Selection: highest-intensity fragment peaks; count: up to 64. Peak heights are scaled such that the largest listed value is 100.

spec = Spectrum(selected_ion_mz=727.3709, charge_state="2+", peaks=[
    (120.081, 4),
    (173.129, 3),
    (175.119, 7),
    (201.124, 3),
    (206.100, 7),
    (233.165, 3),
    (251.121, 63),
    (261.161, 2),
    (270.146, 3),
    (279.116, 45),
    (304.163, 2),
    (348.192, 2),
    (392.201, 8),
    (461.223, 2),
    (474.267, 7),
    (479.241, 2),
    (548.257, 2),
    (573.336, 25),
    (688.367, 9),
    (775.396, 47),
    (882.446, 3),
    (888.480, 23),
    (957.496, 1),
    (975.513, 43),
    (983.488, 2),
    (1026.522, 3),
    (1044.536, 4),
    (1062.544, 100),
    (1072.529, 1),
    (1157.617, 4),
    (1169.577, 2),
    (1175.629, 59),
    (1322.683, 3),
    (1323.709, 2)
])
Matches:
  MFLSSISDVGIER (confidence 99%)
PTMs: none | Formula: C63H104N16O21S | Precursor mass error: -0.7 ppm | Explained intensity: 94% | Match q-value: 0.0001 | Order taken from the database: M1-F2, G10-I11
Assigned peaks:
| m/z | ion |
|---|---|
| 1062.544 | y10 |
| 251.121 | a2 |
| 1175.629 | y11 |
| 775.396 | y7 |
| 279.116 | b2 |
| 975.513 | y9 |
| 573.336 | y5 |
| 888.480 | y8 |
| 688.367 | y6 |
| 392.201 | b3 |
| 474.267 | y4 |
| 175.119 | y1 |
| 1157.617 | y11-H2O |
| 1044.536 | y10-H2O |
| 120.081 | immonium F |
| 201.124 | internal LS |
| 233.165 | internal FL-CO |
| 173.129 | internal LS-CO |
| 304.163 | y2 |
| 261.161 | internal FL |
| 461.223 | b4-H2O |
| 348.192 | internal FLS |
| 548.257 | b5-H2O |
| 957.496 | y9-H2O |

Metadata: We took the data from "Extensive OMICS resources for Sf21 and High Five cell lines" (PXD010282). Species listed for the study: Spodoptera frugiperda and Trichoplusia ni. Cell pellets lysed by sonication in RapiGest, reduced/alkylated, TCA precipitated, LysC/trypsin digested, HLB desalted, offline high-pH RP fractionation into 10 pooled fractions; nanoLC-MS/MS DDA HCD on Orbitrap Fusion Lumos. Conditions of this sample: strain: High Five; material: cells; extract: tryptic peptides, high pH reversed-phase prefractionated; method: MaxQuant Andromeda peak list, HCD FTMS. Proteins were digested with trypsin. Note that fragments of known charge are reported as if singly charged.